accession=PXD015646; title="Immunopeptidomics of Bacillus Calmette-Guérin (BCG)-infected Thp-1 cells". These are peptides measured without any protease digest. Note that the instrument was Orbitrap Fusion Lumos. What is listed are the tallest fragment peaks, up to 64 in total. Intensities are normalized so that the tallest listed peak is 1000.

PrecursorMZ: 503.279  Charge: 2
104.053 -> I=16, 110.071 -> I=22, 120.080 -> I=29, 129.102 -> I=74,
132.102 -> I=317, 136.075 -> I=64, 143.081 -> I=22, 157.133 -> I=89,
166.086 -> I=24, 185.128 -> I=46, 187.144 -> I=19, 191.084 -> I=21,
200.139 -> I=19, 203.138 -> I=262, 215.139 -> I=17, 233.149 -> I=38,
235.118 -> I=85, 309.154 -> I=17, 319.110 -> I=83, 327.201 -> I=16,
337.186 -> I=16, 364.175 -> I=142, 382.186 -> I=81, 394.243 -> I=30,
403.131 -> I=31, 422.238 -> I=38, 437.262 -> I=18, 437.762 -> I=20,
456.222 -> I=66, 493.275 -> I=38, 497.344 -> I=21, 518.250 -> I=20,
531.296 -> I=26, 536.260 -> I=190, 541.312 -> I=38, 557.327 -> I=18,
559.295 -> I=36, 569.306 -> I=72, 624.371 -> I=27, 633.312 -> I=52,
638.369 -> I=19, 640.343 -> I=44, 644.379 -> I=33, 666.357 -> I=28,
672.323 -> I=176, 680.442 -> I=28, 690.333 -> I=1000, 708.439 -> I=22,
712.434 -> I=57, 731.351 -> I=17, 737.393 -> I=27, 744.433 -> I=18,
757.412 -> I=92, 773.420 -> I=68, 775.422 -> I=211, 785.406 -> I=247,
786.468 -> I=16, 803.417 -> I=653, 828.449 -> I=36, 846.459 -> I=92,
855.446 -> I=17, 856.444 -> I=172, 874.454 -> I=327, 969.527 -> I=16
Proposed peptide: HPFPGPGLAI (0.99)
Modifications: none
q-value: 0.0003
Protein: GMP synthase [glutamine-hydrolyzing] (GMPS, P49915)
Position in protein: 436-445
Neutral mass: 1004.543 Da
Stretches of unproven order: H1-P2, P4-G5
Marked peaks:
| m/z | ion |
|---|---|
| 110.071 | immonium H |
| 120.080 | immonium F |
| 132.102 | y1 |
| 185.128 | y2-H2O |
| 203.138 | y2 |
| 235.118 | b2 |
| 309.154 | internal PGPG |
| 364.175 | b3-H2O |
| 382.186 | b3 |
| 422.238 | internal PGPGL |
| 493.275 | internal PGPGLA |
| 518.250 | b5-H2O |
| 536.260 | b5 |
| 624.371 | y7 |
| 633.312 | b6 |
| 672.323 | b7-H2O |
| 690.333 | b7 |
| 775.422 | a8 |
| 785.406 | b8-H2O |
| 803.417 | b8 |
| 846.459 | a9 |
| 856.444 | b9-H2O |
| 874.454 | b9 |